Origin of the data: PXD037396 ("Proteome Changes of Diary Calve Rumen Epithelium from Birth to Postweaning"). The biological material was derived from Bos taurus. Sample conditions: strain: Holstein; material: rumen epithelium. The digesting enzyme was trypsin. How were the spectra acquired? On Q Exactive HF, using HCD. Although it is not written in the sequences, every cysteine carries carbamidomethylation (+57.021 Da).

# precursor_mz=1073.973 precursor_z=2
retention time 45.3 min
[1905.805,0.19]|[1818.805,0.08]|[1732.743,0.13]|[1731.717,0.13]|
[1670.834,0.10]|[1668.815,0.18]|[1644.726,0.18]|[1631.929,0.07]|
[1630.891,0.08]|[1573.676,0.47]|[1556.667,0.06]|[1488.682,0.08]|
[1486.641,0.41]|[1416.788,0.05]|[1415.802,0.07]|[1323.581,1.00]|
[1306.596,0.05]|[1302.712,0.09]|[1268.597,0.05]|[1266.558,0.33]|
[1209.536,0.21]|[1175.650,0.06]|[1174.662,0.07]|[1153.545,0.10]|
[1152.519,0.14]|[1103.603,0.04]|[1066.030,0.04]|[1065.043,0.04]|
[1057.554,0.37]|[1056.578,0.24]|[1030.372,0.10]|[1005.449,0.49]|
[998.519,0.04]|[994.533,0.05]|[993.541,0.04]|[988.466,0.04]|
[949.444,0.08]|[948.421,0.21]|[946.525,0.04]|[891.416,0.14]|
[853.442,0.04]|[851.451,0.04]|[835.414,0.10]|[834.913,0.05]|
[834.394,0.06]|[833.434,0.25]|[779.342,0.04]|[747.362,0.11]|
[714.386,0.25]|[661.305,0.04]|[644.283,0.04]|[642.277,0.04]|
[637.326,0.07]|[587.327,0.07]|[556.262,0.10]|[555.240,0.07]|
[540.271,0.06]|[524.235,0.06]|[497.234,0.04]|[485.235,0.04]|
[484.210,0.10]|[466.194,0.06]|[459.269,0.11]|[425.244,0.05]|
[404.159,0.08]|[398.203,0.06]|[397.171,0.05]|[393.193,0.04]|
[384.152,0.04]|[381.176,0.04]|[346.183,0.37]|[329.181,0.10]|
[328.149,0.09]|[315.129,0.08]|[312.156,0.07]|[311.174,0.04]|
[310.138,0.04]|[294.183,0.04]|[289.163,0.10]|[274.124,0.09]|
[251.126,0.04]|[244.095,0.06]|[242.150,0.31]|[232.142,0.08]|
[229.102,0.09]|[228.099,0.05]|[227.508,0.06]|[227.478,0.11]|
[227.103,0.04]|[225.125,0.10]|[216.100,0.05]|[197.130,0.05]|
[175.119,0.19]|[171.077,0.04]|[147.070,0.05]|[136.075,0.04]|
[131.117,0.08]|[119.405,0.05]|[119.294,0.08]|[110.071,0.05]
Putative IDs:
- LQSSSASYGGGFGGGSCQLGGGR	0.90
Mods: only the fixed ones | Bond coverage: 21 of 22 | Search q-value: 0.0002 | Protein: IF rod domain-containing protein (KRT13, A0A3Q1LJB2)
Interpreted peaks: 136.075 -> imm Y | 175.119 -> y1 | 216.100 -> internal QS | 225.125 -> b2-17 | 232.142 -> y2 | 242.150 -> b2 | 289.163 -> y3 | 311.174 -> b3-18 | 312.156 -> b3-17 | 329.181 -> b3 | 346.183 -> y4 | 398.203 -> b4-18 | 459.269 -> y5 | 485.235 -> b5-18 | 556.262 -> b6-18 | 587.327 -> y6 | 644.283 -> b7-17 | 661.305 -> b7 | 747.362 -> y7 | 834.394 -> y8 | 891.416 -> y9 | 948.421 -> y10 | 1005.449 -> y11 | 1152.519 -> y12 | 1209.536 -> y13 | 1266.558 -> y14 | 1323.581 -> y15 | 1486.641 -> y16 | 1556.667 -> y17-17 | 1573.676 -> y17 | 1644.726 -> y18 | 1731.717 -> y19 | 1818.805 -> y20 | 1905.805 -> y21